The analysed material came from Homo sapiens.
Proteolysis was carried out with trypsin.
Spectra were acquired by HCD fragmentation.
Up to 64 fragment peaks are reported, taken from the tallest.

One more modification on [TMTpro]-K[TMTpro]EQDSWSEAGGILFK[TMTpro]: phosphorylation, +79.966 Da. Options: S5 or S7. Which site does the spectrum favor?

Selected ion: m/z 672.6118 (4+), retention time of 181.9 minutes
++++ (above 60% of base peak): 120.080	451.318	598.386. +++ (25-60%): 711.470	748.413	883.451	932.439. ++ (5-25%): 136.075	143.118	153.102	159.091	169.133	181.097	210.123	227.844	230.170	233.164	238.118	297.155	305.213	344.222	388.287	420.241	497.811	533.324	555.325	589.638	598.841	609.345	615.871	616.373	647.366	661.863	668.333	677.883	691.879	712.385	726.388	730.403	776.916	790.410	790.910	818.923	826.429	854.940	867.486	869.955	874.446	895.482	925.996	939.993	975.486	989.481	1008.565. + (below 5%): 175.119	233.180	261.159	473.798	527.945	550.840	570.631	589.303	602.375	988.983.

S7 fits b5++ at 598.841 and b6++ at 691.879; the alternative, S5, fails to. The modification is assigned to S7: [TMTpro]-K[TMTpro]EQDSWS[Phospho]EAGGILFK[TMTpro].

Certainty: 0.98
Interpreted peaks:
* 120.080 = imm(F)
* 159.091 = imm(W)
* 233.164 = int. LF-CO
* 261.159 = int. LF
* 305.213 = whole tag
* 451.318 = y1
* 497.811 = b3++
* 555.325 = b4++
* 598.386 = y2
* 598.841 = b5++
* 691.879 = b6++
* 711.470 = y3
* 726.388 = b7-H3PO4++
* 790.910 = b8-H3PO4++
* 826.429 = b9-H3PO4++
* 854.940 = b10-H3PO4++
* 883.451 = b11-H3PO4++
* 932.439 = b11++
* 939.993 = b12-H3PO4++
* 988.983 = b12++
* 989.481 = b12++ isotope